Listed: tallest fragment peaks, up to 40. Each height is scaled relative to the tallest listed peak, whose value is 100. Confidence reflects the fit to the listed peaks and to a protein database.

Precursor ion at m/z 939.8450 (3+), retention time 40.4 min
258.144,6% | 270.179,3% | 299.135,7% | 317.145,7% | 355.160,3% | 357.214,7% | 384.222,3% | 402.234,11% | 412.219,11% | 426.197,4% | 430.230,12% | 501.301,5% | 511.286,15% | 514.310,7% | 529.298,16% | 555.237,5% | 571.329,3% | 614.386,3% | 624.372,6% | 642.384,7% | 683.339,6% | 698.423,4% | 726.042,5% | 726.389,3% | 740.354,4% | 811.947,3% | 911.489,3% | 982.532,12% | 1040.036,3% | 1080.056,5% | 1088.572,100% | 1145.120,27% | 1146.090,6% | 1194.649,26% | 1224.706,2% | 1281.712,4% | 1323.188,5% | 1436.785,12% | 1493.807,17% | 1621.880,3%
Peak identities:
y5 514.310
y12 1224.706
y14 +PD(cam) 1493.807
y17++ +AEK 911.489
y19++ +AA 982.532
y20++ +D 1040.036
y21++ +P 1088.572
y22++ +I 1145.120
y23++ +V 1194.649
b4 317.145
b5 +I 430.230
b6 +V 529.298
b7 +I 642.384
y21-NH3++ 1080.056
b4-H2O 299.135
b5-H2O 412.219
b6-H2O 511.286
b7-H2O 624.372
a5 402.234
a6 501.301
a7 614.386
int EK 258.144
int GIV 270.179
int PDAA 355.160
int SGIV 357.214
int PDAAA 426.197
int PDAAAE 555.237
First choice: TASGIVIPDAAAEKPD(cam)QGEVLAIGPGKR - 0.15; TASGIVIPDAAAE(cam)KPDQGEVLAIGPGKR - 0.10; TASGIVIPDAAAEKPDQGE(cam)VLAIGPGKR - 0.05
Positional isomers that this scan does not fully resolve.
Neutral mass: 2816.513 Da

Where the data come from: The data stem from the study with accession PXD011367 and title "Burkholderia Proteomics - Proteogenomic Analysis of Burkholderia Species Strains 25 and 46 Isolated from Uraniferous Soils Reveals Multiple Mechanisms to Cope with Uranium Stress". Sample: Burkholderia sp. H5.7(2011). Sample conditions: strain: SRS-46; genome: SAMN08567954; material: cells; treatment: uranyl nitrate; dose: 1000 µM uranium; time: 1 day; medium: 4 M medium with 0.04% yeast extract. Digestion was done with trypsin. Analysis was carried out on Q Exactive.